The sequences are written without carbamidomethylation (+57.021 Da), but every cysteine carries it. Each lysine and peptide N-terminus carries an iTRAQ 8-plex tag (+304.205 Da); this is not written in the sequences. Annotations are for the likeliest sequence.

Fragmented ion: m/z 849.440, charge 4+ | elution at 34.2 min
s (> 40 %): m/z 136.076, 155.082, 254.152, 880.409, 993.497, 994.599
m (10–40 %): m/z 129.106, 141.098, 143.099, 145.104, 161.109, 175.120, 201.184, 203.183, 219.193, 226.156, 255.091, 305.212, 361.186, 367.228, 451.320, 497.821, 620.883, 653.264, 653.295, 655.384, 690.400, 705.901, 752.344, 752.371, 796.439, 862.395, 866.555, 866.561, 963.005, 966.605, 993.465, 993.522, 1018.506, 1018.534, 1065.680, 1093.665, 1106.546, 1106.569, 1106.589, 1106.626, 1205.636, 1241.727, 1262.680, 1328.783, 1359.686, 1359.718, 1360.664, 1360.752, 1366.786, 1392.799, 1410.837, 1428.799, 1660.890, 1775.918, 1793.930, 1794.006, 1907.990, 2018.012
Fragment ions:
  136.076 immonium Y
  155.082 internal-PG
  175.120 y1
  254.152 internal-PGV
  305.212 cleaved tag
  361.186 y3
  620.883 b5(2+)
  653.295 y5
  655.384 b6-H2O(2+)
  705.901 b7-H2O(2+)
  752.344 y6
  796.439 b8(2+)
  862.395 y7-H2O
  866.555 b2
  880.409 y7
  966.605 a3
  993.497 y8
  994.599 b3
  1018.534 b12(2+)
  1065.680 a4
  1093.665 b4
  1106.589 y9
  1205.636 y10
  1262.680 y11
  1359.718 y12
  1410.837 b7-H2O
  1660.890 b9-H2O
  1775.918 b10-H2O
  1793.930 b10
  1907.990 b11
  2018.012 b12-H2O
What it could be:
1) KEQVFSTYSDNQPGVLIQVYEGER	secure, 99%
Molecular formula: C137[13C]14H236N38[15N]2O48
Explained intensity: 59%
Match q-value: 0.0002
Neutral mass: 3393.731 Da

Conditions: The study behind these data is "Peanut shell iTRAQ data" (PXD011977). Species of origin: Arachis hypogaea. Sample conditions: run type: fraction series; material: shell; extract: high-pH reversed-phase peptide fraction; itraq channels: mixed treatment conditions. Cleavage enzyme: trypsin. MS instrument: TripleTOF 5600.